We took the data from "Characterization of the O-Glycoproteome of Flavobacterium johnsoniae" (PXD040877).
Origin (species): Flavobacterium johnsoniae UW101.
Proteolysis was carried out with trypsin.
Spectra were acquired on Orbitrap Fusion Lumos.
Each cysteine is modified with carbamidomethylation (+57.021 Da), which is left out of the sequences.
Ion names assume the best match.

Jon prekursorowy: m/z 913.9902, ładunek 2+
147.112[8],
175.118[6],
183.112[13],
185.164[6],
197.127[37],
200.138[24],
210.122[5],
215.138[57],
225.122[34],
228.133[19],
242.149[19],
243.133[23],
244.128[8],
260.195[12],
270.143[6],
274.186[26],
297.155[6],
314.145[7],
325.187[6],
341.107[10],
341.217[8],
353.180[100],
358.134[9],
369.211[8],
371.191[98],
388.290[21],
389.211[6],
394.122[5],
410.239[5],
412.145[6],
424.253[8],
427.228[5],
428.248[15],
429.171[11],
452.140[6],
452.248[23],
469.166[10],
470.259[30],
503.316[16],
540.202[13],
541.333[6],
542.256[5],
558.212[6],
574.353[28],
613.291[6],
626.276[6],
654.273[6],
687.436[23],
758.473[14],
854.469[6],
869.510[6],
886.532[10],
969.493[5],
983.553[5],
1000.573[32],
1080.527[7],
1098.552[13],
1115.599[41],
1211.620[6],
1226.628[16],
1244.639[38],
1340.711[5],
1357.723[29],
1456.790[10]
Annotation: 147.112 -> y1 +K, 260.195 -> y2 +L, 388.290 -> y3 +K, 503.316 -> y4 +D, 574.353 -> y5 +A, 687.436 -> y6 +L, 758.473 -> y7 +A, 886.532 -> y8 +Q, 1000.573 -> y9 +N, 1115.599 -> y10 +N[Deamidated], 1244.639 -> y11 +E, 1357.723 -> y12 +I, 1456.790 -> y13 +V, 243.133 -> b2 +EI, 371.191 -> b3 +Q, 470.259 -> b4 +V, 869.510 -> y8-NH3, 983.553 -> y9-NH3, 1226.628 -> y11-H2O, 225.122 -> b2-H2O, 353.180 -> b3-H2O, 452.248 -> b4-H2O, 215.138 -> a2, 200.138 -> internal QV-CO, 228.133 -> internal QV, 242.149 -> internal IQ, 244.128 -> internal DK, 314.145 -> internal NQA, 341.217 -> internal IQV, 358.134 -> internal N[Deamidated]NQ, 427.228 -> internal NQAL, 428.248 -> internal LADK, 429.171 -> internal N[Deamidated]NQA
Possible identities:
1. EIQVIEN[Deamidated]NQALADKLK (confidence 0.99)
Calculated monoisotopic mass: 1825.9785 Da; Mass error: -6.9 ppm; Share of listed intensity explained: 75%; Measured neutral mass: 1825.966 Da; Order not fixed by the main ion series: E1-I2